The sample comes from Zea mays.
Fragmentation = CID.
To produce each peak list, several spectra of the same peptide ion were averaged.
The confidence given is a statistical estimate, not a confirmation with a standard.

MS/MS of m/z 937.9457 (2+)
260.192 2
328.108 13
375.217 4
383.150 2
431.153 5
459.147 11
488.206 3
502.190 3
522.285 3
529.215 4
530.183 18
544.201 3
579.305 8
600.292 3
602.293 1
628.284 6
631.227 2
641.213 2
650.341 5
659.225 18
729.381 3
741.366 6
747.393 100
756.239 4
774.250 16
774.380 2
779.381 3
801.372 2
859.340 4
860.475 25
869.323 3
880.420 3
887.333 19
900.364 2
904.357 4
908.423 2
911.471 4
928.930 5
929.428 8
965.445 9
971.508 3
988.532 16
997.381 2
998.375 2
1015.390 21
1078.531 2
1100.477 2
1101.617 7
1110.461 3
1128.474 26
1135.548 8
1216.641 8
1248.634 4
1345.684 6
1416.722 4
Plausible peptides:
  DPDMAEDLQIPAGFDLK [secure, 99%]
Mods: none | Molecular formula: C82H127N19O29S | Matched intensity: 87% | Cleavages seen: 14 of 16 | Residues the ladder does not order: P2-D3, L16-K17
Interpreted peaks:
260.192 2 y2+
328.108 13 b3+
375.217 4 y3+
383.150 2 none
431.153 5 a4+
459.147 11 b4+
488.206 3 internal PAGFD
502.190 3 a5+
522.285 3 y4+
529.215 4 none
530.183 18 b5+
544.201 3 internal PDMAE
579.305 8 y5+
600.292 3 none
602.293 1 none
628.284 6 none
631.227 2 a6+
641.213 2 b6-H2O+
650.341 5 y6+
659.225 18 b6+
729.381 3 y7-H2O+
741.366 6 none
747.393 100 y7+
756.239 4 b7-H2O+
774.250 16 b7+
774.380 2 y14++
779.381 3 none
801.372 2 none
859.340 4 a8+
860.475 25 y8+
869.323 3 b8-H2O+
880.420 3 y16++
887.333 19 b8+
900.364 2 none
904.357 4 none
908.423 2 none
911.471 4 none
928.930 5 precursor-H2O++
929.428 8 precursor-NH3++
965.445 9 none
971.508 3 y9-NH3+
988.532 16 y9+
997.381 2 b9-H2O+
998.375 2 b9-H2O+ isotope
1015.390 21 b9+
1078.531 2 none
1100.477 2 a10+
1101.617 7 y10+
1110.461 3 b10-H2O+
1128.474 26 b10+
1135.548 8 none
1216.641 8 y11+
1248.634 4 none
1345.684 6 y12+
1416.722 4 y13+